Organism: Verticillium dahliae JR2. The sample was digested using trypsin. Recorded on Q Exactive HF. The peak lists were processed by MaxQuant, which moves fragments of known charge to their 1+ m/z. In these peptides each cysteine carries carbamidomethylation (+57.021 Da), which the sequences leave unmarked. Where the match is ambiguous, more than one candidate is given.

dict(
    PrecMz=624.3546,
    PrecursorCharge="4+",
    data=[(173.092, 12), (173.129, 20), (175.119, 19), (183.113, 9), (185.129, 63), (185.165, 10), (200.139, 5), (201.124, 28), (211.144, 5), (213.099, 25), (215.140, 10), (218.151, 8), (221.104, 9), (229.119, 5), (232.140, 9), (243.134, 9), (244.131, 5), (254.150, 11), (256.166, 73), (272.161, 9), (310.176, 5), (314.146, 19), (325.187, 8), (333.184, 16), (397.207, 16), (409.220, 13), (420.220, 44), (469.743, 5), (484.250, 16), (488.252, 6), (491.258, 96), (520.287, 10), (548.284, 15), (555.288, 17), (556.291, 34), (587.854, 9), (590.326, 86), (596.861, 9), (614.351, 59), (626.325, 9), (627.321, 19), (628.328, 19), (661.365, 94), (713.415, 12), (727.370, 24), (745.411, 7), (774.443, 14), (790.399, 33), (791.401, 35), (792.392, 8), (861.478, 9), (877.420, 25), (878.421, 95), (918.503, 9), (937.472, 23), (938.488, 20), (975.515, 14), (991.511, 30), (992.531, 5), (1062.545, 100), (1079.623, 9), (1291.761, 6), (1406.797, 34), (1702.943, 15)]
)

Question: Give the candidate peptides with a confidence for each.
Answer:
- LKTIHGGTLASLVDLGGSLAVASTGR (99%)

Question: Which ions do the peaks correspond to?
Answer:
* 491.258 = y5
* 661.365 = y7
* 590.326 = y6
* 420.220 = y4
* 1406.797 = b14
* 175.119 = y1
* 333.184 = y3
* 1702.943 = b18-H2O
* 975.515 = y11
* 774.443 = y8
* 409.220 = internal TIHG
* 254.150 = internal GTL-H2O
* 918.503 = y10
* 272.161 = internal GTL
* 1079.623 = b11
* 587.854 = b12-H2O^2
* 596.861 = b12^2
* 861.478 = y9
* 232.140 = y2
* 1291.761 = b13